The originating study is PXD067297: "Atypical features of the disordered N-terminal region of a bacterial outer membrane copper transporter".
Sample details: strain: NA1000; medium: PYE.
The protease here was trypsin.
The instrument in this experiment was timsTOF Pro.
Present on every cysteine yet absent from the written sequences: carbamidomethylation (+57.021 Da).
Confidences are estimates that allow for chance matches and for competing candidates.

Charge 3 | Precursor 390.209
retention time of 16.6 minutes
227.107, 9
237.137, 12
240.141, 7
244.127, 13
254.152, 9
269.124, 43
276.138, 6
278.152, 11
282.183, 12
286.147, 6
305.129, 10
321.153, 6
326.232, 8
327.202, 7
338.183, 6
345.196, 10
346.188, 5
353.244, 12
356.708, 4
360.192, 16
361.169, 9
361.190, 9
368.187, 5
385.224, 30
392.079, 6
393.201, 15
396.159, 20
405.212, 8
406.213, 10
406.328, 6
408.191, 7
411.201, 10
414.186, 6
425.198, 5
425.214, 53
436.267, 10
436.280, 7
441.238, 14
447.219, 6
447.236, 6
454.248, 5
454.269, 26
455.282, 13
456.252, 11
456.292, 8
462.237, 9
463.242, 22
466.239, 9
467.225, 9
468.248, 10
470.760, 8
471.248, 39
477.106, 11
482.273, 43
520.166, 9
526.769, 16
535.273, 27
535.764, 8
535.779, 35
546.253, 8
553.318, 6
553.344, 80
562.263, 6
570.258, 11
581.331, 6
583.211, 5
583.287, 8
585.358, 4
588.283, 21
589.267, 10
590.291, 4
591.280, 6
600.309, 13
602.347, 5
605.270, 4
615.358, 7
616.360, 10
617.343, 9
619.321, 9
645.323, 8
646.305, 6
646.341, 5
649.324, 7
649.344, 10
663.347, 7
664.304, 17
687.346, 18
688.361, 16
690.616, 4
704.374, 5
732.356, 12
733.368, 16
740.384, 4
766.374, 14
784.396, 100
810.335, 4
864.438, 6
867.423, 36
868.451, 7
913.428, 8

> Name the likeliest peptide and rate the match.
VERPVYSYR
Conf.: 99%
Close rivals: none found

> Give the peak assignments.
338.183 [y2], 425.214 [y3], 588.283 [y4], 687.346 [y5], 784.396 [y6], 470.760 [y7++], 535.273 [y8++], 385.224 [b3], 482.273 [b4], 581.331 [b5], 321.153 [y2-NH3], 408.191 [y3-NH3], 570.258 [y4-H2O], 766.374 [y6-H2O], 462.237 [y7-NH3++], 526.769 [y8-NH3++], 368.187 [b3-NH3], 553.344 [a5], 360.192 [internal PVY], 535.779 [y8++ M+1]

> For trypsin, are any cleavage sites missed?
No missed cleavages.

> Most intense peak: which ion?
For m/z 784.396, the assignment is y6: the last 6 residues (PVYSYR), charge 1+.

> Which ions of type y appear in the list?
y2, y3, y4, y5, y6, y7 and y8.

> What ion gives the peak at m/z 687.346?
It is y5 at m/z 687.346: the last 5 residues (VYSYR), charge 1+.